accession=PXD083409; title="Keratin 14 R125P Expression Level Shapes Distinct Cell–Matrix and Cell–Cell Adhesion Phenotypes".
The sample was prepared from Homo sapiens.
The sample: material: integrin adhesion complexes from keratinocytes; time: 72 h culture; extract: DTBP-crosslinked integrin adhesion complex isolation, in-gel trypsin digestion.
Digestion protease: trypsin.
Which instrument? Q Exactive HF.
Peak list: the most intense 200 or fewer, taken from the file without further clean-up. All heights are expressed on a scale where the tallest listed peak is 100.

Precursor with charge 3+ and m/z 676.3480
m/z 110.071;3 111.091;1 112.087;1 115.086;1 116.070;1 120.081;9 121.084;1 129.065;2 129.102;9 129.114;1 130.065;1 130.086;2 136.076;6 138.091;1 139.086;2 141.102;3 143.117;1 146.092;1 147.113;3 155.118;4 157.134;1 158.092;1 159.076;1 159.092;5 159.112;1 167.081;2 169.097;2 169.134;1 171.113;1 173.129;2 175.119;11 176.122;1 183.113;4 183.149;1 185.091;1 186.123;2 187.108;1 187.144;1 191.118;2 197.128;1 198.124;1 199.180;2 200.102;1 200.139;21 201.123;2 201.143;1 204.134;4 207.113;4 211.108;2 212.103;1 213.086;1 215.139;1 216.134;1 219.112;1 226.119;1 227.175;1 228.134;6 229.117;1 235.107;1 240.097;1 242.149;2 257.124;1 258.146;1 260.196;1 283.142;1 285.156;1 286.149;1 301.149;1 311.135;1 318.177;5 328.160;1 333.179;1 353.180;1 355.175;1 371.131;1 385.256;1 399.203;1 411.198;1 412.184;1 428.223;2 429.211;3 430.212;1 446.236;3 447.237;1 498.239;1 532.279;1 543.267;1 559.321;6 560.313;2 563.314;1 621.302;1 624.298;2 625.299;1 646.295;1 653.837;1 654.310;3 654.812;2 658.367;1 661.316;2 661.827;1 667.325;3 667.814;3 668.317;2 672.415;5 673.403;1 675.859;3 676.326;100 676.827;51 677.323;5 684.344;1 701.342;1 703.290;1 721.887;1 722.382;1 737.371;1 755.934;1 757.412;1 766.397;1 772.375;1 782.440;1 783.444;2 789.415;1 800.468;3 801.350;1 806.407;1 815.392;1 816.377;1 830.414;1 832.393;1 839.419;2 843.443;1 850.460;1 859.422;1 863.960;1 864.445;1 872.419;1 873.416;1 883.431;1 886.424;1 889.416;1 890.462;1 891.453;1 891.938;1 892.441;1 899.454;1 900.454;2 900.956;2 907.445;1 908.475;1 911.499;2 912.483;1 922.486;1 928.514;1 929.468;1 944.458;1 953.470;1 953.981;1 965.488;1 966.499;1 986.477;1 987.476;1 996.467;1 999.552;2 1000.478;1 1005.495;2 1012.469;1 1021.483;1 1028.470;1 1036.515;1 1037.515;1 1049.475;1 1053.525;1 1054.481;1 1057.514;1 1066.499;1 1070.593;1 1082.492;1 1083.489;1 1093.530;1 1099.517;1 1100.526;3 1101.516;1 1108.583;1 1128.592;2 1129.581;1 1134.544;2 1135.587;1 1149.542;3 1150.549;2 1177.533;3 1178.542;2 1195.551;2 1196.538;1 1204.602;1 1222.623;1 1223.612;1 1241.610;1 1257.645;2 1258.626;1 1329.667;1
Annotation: 129.102 = y1-H2O, 130.086 = y1-NH3, 147.113 = y1, 159.092 = imm W, 186.123 = y2-H2O, 187.108 = y2-NH3, 200.139 = a2, 201.143 = a2 M+1, 204.134 = y2, 211.108 = b2-NH3, 228.134 = b2, 285.156 = b3, 301.149 = y3-NH3, 318.177 = y3, 328.160 = internal-AQQ, 399.203 = b4, 428.223 = y4-H2O, 429.211 = y4-NH3, 430.212 = y4-NH3 M+1, 446.236 = y4, 447.237 = y4 M+1, 543.267 = internal-GNWK(cam), 559.321 = y5, 721.887 = y12^2, 722.382 = y12^2 M+1, 800.468 = y7, 806.407 = y13-NH3^2, 891.453 = y15-H2O^2, 891.938 = y15-NH3^2, 892.441 = y15-NH3^2 M+1, 900.454 = y15^2, 900.956 = y15^2 M+1, 911.499 = y8-NH3, 928.514 = y8, 999.552 = y9, 1082.492 = b9-NH3, 1083.489 = b9-NH3 M+1, 1099.517 = b9, 1128.592 = y10, 1257.645 = y11
First choice: NLGNWK(cam)EEAQQLLQNGK
Reliability: likely, 70%
Competing matches: anything else (unlikely, 30%)